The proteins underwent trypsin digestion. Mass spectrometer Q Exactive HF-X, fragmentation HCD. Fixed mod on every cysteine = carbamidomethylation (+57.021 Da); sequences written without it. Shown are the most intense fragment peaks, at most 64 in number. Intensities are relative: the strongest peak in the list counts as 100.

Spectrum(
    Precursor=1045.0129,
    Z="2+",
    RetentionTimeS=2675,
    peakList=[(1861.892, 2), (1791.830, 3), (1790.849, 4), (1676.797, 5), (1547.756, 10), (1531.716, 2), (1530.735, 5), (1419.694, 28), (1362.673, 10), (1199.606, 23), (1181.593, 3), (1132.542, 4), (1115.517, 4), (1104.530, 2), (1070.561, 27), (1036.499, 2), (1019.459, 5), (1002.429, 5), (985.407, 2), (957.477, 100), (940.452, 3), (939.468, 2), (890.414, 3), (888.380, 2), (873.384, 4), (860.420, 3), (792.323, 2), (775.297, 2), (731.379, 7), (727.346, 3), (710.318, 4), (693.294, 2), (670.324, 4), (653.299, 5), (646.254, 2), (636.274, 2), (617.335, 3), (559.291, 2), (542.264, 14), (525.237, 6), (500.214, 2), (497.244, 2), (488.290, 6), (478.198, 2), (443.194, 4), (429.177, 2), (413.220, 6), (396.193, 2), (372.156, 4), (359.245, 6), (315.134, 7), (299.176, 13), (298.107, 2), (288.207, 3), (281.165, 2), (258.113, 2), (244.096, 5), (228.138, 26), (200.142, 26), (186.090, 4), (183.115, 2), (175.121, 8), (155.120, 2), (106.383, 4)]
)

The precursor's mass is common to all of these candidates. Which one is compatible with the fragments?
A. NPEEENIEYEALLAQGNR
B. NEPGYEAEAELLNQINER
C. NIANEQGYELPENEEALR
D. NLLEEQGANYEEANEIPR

C, NIANEQGYELPENEEALR. The number of matched b and y ions is 1 for A, 2 for B, 25 for C and 6 for D.

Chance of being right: 99%
Assigned peaks: 175.121 = y1; 288.207 = y2; 359.245 = y3; 488.290 = y4; 617.335 = y5; 731.379 = y6; 860.420 = y7; 957.477 = y8; 1070.561 = y9; 1199.606 = y10; 1362.673 = y11; 1419.694 = y12; 1547.756 = y13; 1676.797 = y14; 1790.849 = y15; 1861.892 = y16; 228.138 = b2; 299.176 = b3; 413.220 = b4; 542.264 = b5; 670.324 = b6; 727.346 = b7; 890.414 = b8; 1019.459 = b9; 1132.542 = b10; 939.468 = y8-H2O; 940.452 = y8-NH3; 1181.593 = y10-H2O; 1530.735 = y13-NH3; 281.165 = b3-H2O; 396.193 = b4-NH3; 525.237 = b5-NH3; 653.299 = b6-NH3; 710.318 = b7-NH3; 873.384 = b8-NH3; 1002.429 = b9-NH3; 1115.517 = b10-NH3; 200.142 = a2; 1036.499 = parent-NH3²⁺; 186.090 = int AN; 244.096 = int NE; 258.113 = int EQ; 315.134 = int ANE; 372.156 = int NEQ; 429.177 = int NEQG; 443.194 = int ANEQ; 478.198 = int EQGY